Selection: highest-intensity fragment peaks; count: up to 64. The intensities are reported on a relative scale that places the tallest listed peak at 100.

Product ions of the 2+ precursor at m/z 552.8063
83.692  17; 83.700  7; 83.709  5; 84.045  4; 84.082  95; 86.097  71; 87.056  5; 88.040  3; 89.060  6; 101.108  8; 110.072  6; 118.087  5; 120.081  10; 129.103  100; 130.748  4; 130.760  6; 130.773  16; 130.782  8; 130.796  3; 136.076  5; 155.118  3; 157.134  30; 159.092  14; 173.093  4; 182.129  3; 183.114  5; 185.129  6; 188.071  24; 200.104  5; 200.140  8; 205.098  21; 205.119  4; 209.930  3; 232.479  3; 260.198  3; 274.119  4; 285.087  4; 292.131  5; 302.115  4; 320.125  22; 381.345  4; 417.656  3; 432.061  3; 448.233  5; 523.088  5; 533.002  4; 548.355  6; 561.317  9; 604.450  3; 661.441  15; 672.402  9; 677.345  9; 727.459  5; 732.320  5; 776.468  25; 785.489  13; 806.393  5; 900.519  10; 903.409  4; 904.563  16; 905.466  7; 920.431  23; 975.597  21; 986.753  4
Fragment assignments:
y1	205.098
y2	320.125
b6	672.402
b7	785.489
b8	900.519
y2-H2O	302.115
a1	101.108
immonium Q-NH3	84.045
immonium K-NH3	84.082
immonium L/I	86.097
immonium D	88.040
immonium W	159.092
Assignment: KSKQSLIDW
Chance of being right: 0.90
Elemental formula: C50H81N13O15 | Matched intensity: 36% | Bond coverage: 3 of 8 | Source protein: Proteasome adapter and scaffold protein ECM29 (ECPAS, Q5VYK3) | Protein positions: 285-293 | Species: Homo sapiens

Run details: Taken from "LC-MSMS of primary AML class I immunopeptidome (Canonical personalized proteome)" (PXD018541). Source organism: Homo sapiens. Sample details: material: leukemic blasts; clinical group: acute myeloid leukemia; extract: MHC class I peptides. Proteolytic digestion was not part of the sample preparation. The instrument in this experiment was Q Exactive HF.